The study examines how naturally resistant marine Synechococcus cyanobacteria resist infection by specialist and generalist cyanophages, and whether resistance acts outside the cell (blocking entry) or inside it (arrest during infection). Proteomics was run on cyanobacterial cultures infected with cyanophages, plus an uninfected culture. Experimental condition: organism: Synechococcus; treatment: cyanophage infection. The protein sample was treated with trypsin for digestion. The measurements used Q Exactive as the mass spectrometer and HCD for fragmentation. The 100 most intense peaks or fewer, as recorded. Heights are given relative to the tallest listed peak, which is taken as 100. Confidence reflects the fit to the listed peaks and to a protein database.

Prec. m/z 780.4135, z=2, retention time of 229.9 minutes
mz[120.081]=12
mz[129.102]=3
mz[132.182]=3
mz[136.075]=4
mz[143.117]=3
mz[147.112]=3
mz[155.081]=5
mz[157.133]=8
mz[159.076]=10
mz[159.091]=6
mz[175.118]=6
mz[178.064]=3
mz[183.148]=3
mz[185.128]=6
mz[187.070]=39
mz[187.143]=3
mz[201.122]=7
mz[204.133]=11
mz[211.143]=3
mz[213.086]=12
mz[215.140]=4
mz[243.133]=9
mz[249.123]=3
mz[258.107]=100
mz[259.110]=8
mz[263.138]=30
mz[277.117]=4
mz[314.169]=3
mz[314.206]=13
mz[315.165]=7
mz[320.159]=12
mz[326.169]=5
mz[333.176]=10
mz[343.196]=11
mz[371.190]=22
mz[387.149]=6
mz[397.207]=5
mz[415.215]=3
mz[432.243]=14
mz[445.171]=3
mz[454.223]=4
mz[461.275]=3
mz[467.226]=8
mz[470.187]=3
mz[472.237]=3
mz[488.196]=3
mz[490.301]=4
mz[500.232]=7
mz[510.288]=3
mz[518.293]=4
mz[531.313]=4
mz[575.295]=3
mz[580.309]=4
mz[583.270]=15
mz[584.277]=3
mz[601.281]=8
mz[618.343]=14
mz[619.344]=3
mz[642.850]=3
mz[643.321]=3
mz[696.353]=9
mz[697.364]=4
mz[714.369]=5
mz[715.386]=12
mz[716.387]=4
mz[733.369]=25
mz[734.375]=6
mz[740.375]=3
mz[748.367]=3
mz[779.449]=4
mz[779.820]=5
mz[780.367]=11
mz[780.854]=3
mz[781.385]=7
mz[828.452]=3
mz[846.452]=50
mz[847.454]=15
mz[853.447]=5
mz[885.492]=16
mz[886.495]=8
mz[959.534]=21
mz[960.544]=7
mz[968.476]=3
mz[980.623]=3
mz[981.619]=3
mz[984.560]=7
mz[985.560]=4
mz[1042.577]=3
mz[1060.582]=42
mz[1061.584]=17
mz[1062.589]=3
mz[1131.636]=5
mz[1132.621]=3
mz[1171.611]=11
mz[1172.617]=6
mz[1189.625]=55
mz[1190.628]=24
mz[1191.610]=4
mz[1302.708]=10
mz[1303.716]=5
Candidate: DAAIETIIDSVVEGK, 0.99
PTMs: none | Formula: C67H114N16O26 | Calculated monoisotopic mass: 1558.8090 Da | Precursor error: +2.2 ppm | Backbone bonds with an ion: 13 of 14 | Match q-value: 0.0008 | Termini: one end was not made by the enzyme | Order taken from the database: D1-A2
Assignments: 129.102 y1-H2O+, 147.112 y1+, 157.133 int. AI-CO, 159.076 a2+, 185.128 int. AI, 187.070 b2+, 187.143 int. TI-CO, 204.133 y2+, 215.140 int. TI, 243.133 int. IE, 258.107 b3+, 259.110 b3+ isotope, 314.169 int. AIE, 315.165 y3-H2O+, 333.176 y3+, 343.196 a4+, 371.190 b4+, 415.215 y4-NH3+, 432.243 y4+, 472.237 a5+, 500.232 b5+, 531.313 y5+, 583.270 b6-H2O+, 584.277 b6-H2O+ isotope, 601.281 b6+, 618.343 y6+, 619.344 y6+ isotope, 642.850 y12-H2O++, 696.353 b7-H2O+, 714.369 b7+, 733.369 y7+, 734.375 y7+ isotope, 846.452 y8+, 847.454 y8+ isotope, 959.534 y9+, 960.544 y9+ isotope, 1042.577 y10-H2O+, 1060.582 y10+, 1061.584 y10+ isotope, 1062.589 y10+ 2nd isotope, 1171.611 y11-H2O+, 1172.617 y11-H2O+ isotope, 1189.625 y11+, 1190.628 y11+ isotope, 1302.708 y12+, 1303.716 y12+ isotope